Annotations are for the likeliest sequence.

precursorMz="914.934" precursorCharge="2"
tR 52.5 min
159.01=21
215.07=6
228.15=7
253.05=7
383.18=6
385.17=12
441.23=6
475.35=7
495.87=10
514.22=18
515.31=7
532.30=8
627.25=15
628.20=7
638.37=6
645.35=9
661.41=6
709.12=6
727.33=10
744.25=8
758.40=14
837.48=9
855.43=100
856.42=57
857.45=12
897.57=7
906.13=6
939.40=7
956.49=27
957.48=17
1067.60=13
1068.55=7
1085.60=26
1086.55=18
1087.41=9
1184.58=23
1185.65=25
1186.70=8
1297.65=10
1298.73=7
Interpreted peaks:
475.35: y_4
661.41: y_6
758.40: y_7
855.43: y_8
956.49: y_9
1085.60: y_10
1184.58: y_11
1297.65: y_12
532.30: b_4
645.35: b_5
744.25: b_6
837.48: y_8-H2O
939.40: y_9-NH3
1067.60: y_10-H2O
228.15: b_2-NH3
514.22: b_4-H2O
627.25: b_5-H2O
727.33: b_6-NH3
906.13: p-H2O^2
159.01: immonium W
515.31: b_4-H2O iso1
628.20: b_5-H2O iso1
856.42: y_8 iso1
957.48: y_9 iso1
1086.55: y_10 iso1
1298.73: y_12 iso1
Assignment: EDWTLVETPPGEEQAK - almost certain, 99%
Mods: none | Elemental formula: C80H121N19O30 | Cleavages seen: 8 of 15 | Protein match: Isoform 5 of Myosin-binding protein C, slow-type (MYBPC1, Q00872-5) | Residues: 8-23 | Organism: Homo sapiens | Order not fixed by the main ion series: E1-T4, G11-E12, E13-K16

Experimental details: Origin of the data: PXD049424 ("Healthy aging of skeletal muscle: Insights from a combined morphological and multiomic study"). The sample under study is from Homo sapiens. Sample details: material: skeletal muscle biopsy; clinical group: healthy (no neuromuscular disorder); extract: whole tissue protein lysate, tryptic digest. Digested with trypsin. Data were collected with HCD fragmentation on Orbitrap Fusion Lumos. MS2 resolution: low (0.5 m/z tolerance).